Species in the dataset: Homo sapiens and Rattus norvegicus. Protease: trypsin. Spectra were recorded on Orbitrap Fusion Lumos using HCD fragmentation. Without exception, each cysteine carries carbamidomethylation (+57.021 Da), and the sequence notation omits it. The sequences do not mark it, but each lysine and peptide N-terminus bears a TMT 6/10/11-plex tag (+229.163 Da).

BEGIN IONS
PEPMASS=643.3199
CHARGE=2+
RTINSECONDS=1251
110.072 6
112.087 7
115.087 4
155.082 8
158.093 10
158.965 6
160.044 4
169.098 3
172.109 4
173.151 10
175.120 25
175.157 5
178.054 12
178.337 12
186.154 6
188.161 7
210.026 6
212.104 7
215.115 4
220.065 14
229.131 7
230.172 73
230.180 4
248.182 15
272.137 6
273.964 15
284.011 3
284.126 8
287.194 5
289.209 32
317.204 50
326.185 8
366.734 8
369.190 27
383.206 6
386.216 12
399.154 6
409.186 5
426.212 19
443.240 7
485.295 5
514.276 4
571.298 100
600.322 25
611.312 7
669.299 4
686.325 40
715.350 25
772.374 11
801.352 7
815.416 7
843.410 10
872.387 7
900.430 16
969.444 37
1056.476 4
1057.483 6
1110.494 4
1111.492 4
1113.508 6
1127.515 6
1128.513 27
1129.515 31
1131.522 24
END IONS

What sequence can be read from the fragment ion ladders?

At charge 2+, a precursor m/z of 643.3199 gives a neutral mass of 1284.625 Da.

In the y series, reading runs from the C-terminus and begins at water plus a proton (19.018):
y1 175.120: +156.102 = R
y 386.216: +211.096 = a mass that would fit N + P
y 443.240: +57.024 = G
y 514.276: +71.036 = A
y 571.298: +57.022 = G
y 686.325: +115.027 = D
y 801.352: +115.027 = D
y 872.387: +71.035 = A
y 969.444: +97.057 = P
Remainder from the last y ion to MH+: 316.19 = S with the terminal +229.16

Reading the b ions from the N-terminus, with a proton (1.007) as the start:
b1 317.204: +316.197 = S with the terminal +229.16
b3 485.295: +168.091 = a mass that would fit A + P
b4 600.322: +115.027 = D
b5 715.350: +115.028 = D
b6 772.374: +57.024 = G
b7 843.410: +71.036 = A
b8 900.430: +57.020 = G

The steps fix SPADDGAG[211.096 Da]R, where a mass stands for residues that they leave open.

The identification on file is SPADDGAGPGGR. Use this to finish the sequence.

The gap of 211.096 is PGG, calculated 211.096.
Whole peptide: calculated 1284.626 Da, measured 1284.625.

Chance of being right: 99%
Matched peaks:
112.09	R-NH3 immonium
155.08	GP internal
158.09	y1-NH3
169.10	PA internal
175.12	y1
212.10	GPG internal
215.12	y2-NH3
230.17	intact tag
272.14	y3-NH3
284.13	PAD internal
289.21	a1
317.20	b1
369.19	y4-NH3
386.22	y4
399.15	PADD internal
426.21	y5-NH3
443.24	y5
485.30	b3
514.28	y6
571.30	y7
600.32	b4
669.30	y8-NH3
686.33	y8
715.35	b5
772.37	b6
801.35	y9
815.42	a7
843.41	b7
872.39	y10
900.43	b8
969.44	y11